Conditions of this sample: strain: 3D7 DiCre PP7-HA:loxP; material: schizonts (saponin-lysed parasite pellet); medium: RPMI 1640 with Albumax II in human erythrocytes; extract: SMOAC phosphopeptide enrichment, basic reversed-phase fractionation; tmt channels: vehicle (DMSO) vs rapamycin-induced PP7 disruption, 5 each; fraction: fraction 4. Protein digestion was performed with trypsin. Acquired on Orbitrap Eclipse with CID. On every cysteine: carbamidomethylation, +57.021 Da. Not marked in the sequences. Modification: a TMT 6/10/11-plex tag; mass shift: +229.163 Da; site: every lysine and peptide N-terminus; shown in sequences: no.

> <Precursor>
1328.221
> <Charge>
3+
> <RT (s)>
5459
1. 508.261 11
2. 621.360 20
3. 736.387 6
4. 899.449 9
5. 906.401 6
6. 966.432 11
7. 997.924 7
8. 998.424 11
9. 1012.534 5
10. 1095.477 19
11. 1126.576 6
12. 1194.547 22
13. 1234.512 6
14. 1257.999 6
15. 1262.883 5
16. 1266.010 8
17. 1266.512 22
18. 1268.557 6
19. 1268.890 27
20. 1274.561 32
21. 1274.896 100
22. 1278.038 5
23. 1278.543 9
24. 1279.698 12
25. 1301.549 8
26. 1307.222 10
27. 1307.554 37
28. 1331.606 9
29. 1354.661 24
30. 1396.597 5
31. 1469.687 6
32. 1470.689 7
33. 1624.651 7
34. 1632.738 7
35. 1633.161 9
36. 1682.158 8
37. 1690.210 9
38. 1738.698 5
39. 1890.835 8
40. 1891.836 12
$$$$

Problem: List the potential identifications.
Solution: YDNTNEEVHGM[Oxidation]FQS[Phospho]DEEYDNNNLYDNMK
Probability: 0.99

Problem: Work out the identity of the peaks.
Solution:
1354.661 y(9)
1266.512 b(19)-H3PO4++ isotope
1194.547 b(8)
621.360 y(3)
1095.477 b(7)
1891.836 y(13) isotope
998.424 b(15)-H3PO4++ isotope
508.261 b(2)
966.432 b(6)
1331.606 b(9)
899.449 y(5)
1266.010 b(19)-H3PO4++
1890.835 y(13)
1470.689 y(10) isotope
997.924 b(15)-H3PO4++
1632.738 y(11)
736.387 y(4)
1469.687 y(10)
1126.576 y(7)
1012.534 y(6)

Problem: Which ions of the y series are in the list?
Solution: y3, y4, y5, y6, y7, y9, y10, y11 and y13.

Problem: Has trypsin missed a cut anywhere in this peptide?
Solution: No site was missed.

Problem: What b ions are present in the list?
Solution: b2, b6, b7, b8 and b9.